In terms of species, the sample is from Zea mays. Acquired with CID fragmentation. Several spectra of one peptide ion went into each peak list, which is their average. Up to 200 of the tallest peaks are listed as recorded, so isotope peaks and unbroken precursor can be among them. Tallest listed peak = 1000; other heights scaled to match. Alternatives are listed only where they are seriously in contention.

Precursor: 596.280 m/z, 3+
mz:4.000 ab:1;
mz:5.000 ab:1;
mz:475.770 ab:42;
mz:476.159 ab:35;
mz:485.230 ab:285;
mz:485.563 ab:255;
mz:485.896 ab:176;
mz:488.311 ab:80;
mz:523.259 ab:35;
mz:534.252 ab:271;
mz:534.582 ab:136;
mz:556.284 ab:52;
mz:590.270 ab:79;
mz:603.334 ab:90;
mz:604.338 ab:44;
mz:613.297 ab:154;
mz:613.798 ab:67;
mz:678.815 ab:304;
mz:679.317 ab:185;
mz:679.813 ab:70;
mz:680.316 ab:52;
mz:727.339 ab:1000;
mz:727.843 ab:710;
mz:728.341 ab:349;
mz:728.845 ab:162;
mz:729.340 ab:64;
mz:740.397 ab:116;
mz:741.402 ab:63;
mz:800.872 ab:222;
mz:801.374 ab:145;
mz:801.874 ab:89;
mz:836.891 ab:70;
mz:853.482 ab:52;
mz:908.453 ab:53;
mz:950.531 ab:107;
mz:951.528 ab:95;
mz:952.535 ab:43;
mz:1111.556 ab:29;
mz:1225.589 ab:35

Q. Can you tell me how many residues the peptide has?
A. 15 residues long.

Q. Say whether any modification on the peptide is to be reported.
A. Yes. On the peptide: carbamidomethylation on C7.

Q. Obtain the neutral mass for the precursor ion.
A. 1785.818 Da, obtained as 3 × (m/z − 1.00728).

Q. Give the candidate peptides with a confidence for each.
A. GEFPMDC[Carbamidomethyl]PLHDSLLR
Confidence: 0.99

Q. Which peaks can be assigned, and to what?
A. y8^2 (475.770) | y12^3 (485.230) | y12^3 iso1 (485.563) | y12^3 iso2 (485.896) | y4 (488.311) | y13^3 (534.252) | y13^3 iso1 (534.582) | precursor-H2O^3 (590.270) | y5 (603.334) | y5 iso1 (604.338) | y10^2 (613.297) | y10^2 iso1 (613.798) | y11^2 (678.815) | y11^2 iso1 (679.317) | y11^2 iso2 (679.813) | y11^2 iso3 (680.316) | y12^2 (727.339) | y12^2 iso1 (727.843) | y12^2 iso2 (728.341) | y12^2 iso3 (728.845) | y6 (740.397) | y6 iso1 (741.402) | y13^2 (800.872) | y13^2 iso1 (801.374) | y13^2 iso2 (801.874) | y7 (853.482) | y8 (950.531) | y8 iso1 (951.528) | y8 iso2 (952.535) | y10 (1225.589)